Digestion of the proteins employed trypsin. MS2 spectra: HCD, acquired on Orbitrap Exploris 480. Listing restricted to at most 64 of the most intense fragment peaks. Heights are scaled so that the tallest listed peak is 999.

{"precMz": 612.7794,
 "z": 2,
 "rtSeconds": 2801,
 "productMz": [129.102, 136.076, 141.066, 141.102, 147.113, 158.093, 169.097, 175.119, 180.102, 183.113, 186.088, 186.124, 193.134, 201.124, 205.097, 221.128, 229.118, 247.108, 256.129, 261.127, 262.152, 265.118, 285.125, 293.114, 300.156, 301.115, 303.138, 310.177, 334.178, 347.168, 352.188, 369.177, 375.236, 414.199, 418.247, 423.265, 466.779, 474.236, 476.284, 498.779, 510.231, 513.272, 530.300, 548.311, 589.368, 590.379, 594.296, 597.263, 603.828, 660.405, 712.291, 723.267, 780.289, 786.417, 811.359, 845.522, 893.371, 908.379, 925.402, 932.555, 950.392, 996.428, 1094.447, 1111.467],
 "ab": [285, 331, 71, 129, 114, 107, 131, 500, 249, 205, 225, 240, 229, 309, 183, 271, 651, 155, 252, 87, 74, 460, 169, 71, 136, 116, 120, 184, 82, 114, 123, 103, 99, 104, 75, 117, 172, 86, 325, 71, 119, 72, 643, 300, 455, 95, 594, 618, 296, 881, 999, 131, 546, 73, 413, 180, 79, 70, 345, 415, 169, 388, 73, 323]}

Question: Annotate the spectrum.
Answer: 175.119 y1, 347.168 y3, 510.231 y4, 597.263 y5, 712.291 y6, 811.359 y7, 925.402 y8, 1111.467 y10, 229.118 b2, 300.156 b3, 414.199 b4, 513.272 b5, 158.093 y1-17, 908.379 y8-17, 1094.447 y10-17, 201.124 a2, 301.115 internal DAN, 136.076 immonium Y

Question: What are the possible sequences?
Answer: {"LDANVDSYGDR": 0.99}
Likely also present: FGAGLGGC(+57.02)GC(+57.02)GGR, 2+, precursor 613.26. Ions: 205.097 b2, 723.267 y7, 780.289 y8, 893.371 y9, 950.392 y10